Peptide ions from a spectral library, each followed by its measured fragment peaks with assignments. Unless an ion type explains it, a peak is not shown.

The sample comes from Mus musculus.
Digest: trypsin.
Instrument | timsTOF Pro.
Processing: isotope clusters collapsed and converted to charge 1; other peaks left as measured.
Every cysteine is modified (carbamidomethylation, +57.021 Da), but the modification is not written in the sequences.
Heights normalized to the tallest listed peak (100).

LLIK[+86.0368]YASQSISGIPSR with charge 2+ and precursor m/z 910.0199
359.201; 100 = y_3 / 1819.026; 89 = parent / 616.339; 36 = y_6 / 1479.766; 31 = y_13 / 816.458; 30 = y_8 / 1031.538; 26 = y_10
554.383; 16 = b_4 / 1102.575; 11 = y_11 / 944.523; 10 = y_9 / 717.451; 10 = b_5 / 1003.578; 9 = b_8 / 1185.685; 8 = b_10-H2O
472.286; 7 = y_4 / 1265.643; 6 = y_12 / 340.263; 6 = b_3 / 604.371; 6 = internal LIK[+86.0368]Y / 1290.722; 6 = b_11 / 1203.709; 6 = b_10
529.308; 5 = y_5
ID confidence: strong

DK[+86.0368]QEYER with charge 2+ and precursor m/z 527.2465
724.326; 100 = y_5 / 1053.491; 83 = parent / 596.271; 33 = y_4 / 707.308; 13 = y_5-NH3 / 467.224; 10 = y_3 / 587.263; 8 = b_4
302.174; 7 = a_2 / 458.227; 6 = b_3 / 469.734; 6 = y_6²⁺ / 330.167; 4 = b_2 / 578.259; 3 = y_4-H2O / 312.154; 3 = b_2-H2O
460.727; 3 = y_6-H2O²⁺ / 354.158; 2 = y_5-NH3²⁺ / 750.329; 2 = b_5 / 313.145; 2 = b_2-NH3 / 938.473; 1 = y_6
ID confidence: strong

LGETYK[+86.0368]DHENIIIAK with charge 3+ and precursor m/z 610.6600
1829.966; 100 = parent / 1716.883; 55 = y_14 / 1530.819; 28 = y_12 / 1659.858; 21 = y_13 / 1429.767; 12 = y_11 / 1641.846; 9 = y_13-H2O
1698.875; 4 = y_14-H2O / 1052.571; 3 = y_9 / 1266.703; 3 = y_10 / 1386.647; 2 = b_11 / 300.161; 1 = b_3 / 444.317; 1 = y_4
401.206; 1 = b_4 / 671.440; 1 = y_6
ID confidence: strong

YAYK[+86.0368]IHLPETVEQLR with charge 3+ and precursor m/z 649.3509
1946.041; 100 = parent / 1711.941; 28 = y_13 / 1548.870; 5 = y_12 / 1782.969; 5 = y_14 / 486.264; 4 = y_8²⁺ / 1334.745; 4 = y_11
1221.667; 3 = y_10 / 545.304; 3 = y_4 / 971.520; 3 = y_8 / 975.528; 2 = b_7 / 745.422; 2 = y_6 / 862.441; 2 = b_6
542.808; 1 = y_9²⁺ / 612.303; 1 = b_4 / 1084.599; 1 = y_9
ID confidence: strong